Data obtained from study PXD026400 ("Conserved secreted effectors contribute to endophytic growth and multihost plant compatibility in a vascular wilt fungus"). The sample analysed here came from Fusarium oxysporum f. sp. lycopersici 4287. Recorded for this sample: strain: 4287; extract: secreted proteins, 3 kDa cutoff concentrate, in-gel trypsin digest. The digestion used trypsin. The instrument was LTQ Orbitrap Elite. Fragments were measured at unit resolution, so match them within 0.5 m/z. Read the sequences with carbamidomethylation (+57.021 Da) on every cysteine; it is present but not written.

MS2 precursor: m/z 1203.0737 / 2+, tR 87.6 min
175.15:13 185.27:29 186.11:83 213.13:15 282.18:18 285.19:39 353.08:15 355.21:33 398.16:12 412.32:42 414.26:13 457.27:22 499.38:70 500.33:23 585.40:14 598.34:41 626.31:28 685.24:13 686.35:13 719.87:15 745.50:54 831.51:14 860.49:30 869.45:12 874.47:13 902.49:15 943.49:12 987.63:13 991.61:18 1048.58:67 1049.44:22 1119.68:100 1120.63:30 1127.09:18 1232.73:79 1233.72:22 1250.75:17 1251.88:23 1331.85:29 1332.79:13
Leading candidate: VLGDDGSGTNSAVIAGMDFVSGHAK
Probability: 99%
Modified residues: none | Chemical formula: C101H161N29O37S | Cleavages seen: 13 of 24 | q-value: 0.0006 | Taxon: Fusarium oxysporum
Peak labels: 185.27 -> a2, 213.13 -> b2, 355.21 -> y3, 412.32 -> y4, 499.38 -> y5, 500.33 -> b5, 598.34 -> y6, 626.31 -> b7-H2O, 745.50 -> y7, 860.49 -> y8, 991.61 -> y9, 1048.58 -> y10, 1049.44 -> y10 M+1, 1119.68 -> y11, 1120.63 -> y11 M+1, 1232.73 -> y12, 1233.72 -> y12 M+1, 1331.85 -> y13, 1332.79 -> y13 M+1